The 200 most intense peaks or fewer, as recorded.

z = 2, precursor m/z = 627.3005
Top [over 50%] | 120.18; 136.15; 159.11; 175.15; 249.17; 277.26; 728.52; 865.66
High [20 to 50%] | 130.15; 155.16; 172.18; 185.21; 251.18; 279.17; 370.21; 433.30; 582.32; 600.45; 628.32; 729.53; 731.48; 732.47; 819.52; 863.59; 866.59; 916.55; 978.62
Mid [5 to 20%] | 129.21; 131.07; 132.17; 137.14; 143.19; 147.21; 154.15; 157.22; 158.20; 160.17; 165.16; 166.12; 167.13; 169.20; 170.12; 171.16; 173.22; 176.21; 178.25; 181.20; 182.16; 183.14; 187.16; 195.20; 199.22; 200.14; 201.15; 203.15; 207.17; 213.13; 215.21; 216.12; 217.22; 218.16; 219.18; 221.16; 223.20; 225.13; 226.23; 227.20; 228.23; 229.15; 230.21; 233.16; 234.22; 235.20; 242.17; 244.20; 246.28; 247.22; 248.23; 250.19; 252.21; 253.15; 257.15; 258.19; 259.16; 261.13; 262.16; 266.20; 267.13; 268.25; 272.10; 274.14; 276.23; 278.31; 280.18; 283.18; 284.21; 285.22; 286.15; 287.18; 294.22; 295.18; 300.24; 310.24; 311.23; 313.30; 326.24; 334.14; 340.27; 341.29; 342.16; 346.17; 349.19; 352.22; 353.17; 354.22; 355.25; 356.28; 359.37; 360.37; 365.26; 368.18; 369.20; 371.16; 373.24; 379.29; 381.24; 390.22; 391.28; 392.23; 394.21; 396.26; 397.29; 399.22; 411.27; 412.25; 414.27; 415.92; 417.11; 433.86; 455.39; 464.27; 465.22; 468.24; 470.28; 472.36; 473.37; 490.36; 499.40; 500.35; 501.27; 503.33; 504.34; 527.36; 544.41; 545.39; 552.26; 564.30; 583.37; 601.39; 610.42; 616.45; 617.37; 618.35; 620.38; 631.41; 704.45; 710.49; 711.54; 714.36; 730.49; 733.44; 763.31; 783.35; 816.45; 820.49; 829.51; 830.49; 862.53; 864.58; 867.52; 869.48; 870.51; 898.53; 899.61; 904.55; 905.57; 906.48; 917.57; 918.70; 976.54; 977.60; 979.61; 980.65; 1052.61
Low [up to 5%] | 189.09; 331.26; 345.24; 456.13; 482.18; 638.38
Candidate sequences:
1) YDLMNNINTR (confident)
Theoretical neutral mass: 1252.5870 Da
Precursor mass error: -0.5 ppm
Explained intensity: 10%
Backbone bonds with an ion: 8 of 9
Measured neutral mass: 1252.586 Da
Explained peaks:
| m/z | ion |
|---|---|
| 175.15 | y1 |
| 251.18 | a2 |
| 731.48 | y6 |
| 279.17 | b2 |
| 978.62 | b8 |
| 157.22 | y1-H2O |
| 503.33 | y4 |
| 390.22 | y3 |
| 617.37 | y5 |
| 276.23 | y2 |
| 862.53 | y7 |
| 261.13 | b2-H2O |

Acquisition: Species: Apis mellifera. Hemolymph hemocytes pelleted, washed with EDTA-DPBS or EDTA-ABC, cell-surface shaving with trypsin 1 h at 37°C, supernatant further digested 16 h, Omix tip cleanup; nano LC (uPAC column) on Orbitrap Exploris 240, 60 min DDA shotgun. Experimental condition: material: hemocytes; extract: cell-surface tryptic shaving peptides. Enzymatic digestion was performed using trypsin. Acquisition details: instrument Orbitrap Exploris 240, fragmentation HCD. Expect fragment mass errors of up to 0.5 m/z.